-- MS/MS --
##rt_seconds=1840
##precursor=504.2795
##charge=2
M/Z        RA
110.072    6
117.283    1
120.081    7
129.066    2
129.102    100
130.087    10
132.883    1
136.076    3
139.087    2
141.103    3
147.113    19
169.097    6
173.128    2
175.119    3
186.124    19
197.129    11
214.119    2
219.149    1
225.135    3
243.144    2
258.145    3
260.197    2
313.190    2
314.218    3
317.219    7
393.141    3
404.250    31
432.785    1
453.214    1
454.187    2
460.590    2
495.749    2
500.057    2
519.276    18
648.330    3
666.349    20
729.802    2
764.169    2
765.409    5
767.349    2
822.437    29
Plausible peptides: {"GKGVFN(+0.98)SGLK": "secure"}
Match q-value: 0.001 | Organism: Homo sapiens | Observed mass: 1006.544 Da | Residues whose order the peaks leave open: G1-K2
Fragment annotation: {"y1-H2O": 129.102, "y4": 404.250, "y8": 822.437, "y6": 666.349, "b2": 186.124, "y1": 147.113, "y5": 519.276, "y1-NH3": 130.087, "y3": 317.219, "imm F": 120.081, "b2-NH3": 169.097, "y7": 765.409, "b3-H2O": 225.135, "int(SGL)": 258.145, "y6-H2O": 648.330, "y2": 260.197, "b3": 243.144}

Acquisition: In terms of species, the sample is from Homo sapiens. Conditions of this sample: run type: fraction series; material: kidney cortex biopsy, pooled; fraction: gel slice 15. The proteins underwent trypsin digestion. The measurements were made on Q Exactive HF.